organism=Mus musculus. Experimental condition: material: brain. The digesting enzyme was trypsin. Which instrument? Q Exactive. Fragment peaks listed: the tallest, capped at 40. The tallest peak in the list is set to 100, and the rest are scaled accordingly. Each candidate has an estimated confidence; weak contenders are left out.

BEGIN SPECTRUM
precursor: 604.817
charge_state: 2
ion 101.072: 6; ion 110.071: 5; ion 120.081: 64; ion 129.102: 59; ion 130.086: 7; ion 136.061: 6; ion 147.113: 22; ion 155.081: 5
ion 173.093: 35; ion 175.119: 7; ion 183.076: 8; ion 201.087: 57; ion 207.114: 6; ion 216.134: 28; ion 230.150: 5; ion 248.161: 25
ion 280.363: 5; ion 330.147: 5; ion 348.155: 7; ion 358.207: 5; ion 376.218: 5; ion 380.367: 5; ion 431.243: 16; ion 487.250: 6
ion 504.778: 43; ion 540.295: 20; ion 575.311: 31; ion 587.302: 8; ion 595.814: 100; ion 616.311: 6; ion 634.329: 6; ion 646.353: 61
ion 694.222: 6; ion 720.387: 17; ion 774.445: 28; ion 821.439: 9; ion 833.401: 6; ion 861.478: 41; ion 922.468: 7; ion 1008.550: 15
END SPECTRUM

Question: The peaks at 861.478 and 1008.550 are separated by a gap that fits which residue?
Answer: The observed gap, 147.072, agrees with the residue mass of phenylalanine (F), 147.068.

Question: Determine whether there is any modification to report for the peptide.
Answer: No.

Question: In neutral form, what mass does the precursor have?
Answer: 1207.619 Da, where the mass equals 2 times (m/z − 1.00728).

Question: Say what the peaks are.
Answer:
  101.072 imm Q
  120.081 imm F
  129.102 y1-18
  130.086 y1-17
  147.113 y1
  173.093 a2
  183.076 b2-18
  201.087 b2
  216.134 internal-SK
  230.150 y2-18
  248.161 y2
  330.147 b3-18
  348.155 b3
  358.207 y3-18
  376.218 y3
  431.243 y8^2+
  487.250 y4-17
  504.778 y9^2+
  540.295 y10^2+
  575.311 y5
  595.814 precursor-18^2+
  616.311 b6-18
  646.353 y6
  774.445 y7
  861.478 y8
  1008.550 y9

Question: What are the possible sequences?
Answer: EAFSKAAQQTK
Certainty: confident, 99%